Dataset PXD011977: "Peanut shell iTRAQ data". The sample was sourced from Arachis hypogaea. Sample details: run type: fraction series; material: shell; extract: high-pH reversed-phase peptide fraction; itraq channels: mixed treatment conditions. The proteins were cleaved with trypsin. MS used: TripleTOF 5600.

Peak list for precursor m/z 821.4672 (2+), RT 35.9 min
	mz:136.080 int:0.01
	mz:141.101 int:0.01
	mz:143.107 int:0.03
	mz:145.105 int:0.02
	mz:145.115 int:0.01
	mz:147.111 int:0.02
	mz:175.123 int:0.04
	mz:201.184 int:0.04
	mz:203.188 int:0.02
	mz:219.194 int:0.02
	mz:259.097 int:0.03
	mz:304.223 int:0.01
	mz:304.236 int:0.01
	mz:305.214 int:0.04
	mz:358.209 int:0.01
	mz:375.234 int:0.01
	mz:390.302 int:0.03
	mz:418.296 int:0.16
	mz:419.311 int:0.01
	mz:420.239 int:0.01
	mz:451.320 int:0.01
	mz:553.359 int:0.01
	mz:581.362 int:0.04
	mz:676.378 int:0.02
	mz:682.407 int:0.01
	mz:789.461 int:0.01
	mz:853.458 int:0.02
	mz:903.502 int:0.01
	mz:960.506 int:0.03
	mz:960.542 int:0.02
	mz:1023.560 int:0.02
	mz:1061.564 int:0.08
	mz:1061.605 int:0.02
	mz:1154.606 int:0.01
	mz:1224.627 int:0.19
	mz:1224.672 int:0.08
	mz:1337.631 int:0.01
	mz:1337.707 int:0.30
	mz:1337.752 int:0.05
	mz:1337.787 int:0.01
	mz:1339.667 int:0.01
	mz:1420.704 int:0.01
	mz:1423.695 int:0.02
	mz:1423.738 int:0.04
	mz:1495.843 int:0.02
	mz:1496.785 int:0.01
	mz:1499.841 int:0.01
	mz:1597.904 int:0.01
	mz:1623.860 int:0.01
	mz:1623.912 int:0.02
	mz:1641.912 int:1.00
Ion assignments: 375.234 -> y_3 +SLR | 676.378 -> y_6 +GMI | 789.461 -> y_7 +L | 903.502 -> y_8 +N | 960.542 -> y_9 +G | 1061.564 -> y_10 +T | 1224.627 -> y_11 +Y | 418.296 -> b_1 +[+304.2054]-L | 581.362 -> b_2 +Y | 682.407 -> b_3 +T | 853.458 -> b_5 +GN | 1023.560 -> b_7 +LG | 1154.606 -> b_8 +M | 358.209 -> y_3-NH3 | 1337.707 -> b_10-NH3 | 390.302 -> a_1 | 553.359 -> a_2 | 1641.912 -> precursor | 305.214 -> whole tag
Proposed sequence: [+304.2054]-LYTGNLGMISLR, probability 99%
Theoretical neutral mass: 1640.9227 Da
Precursor error: -1.7 ppm
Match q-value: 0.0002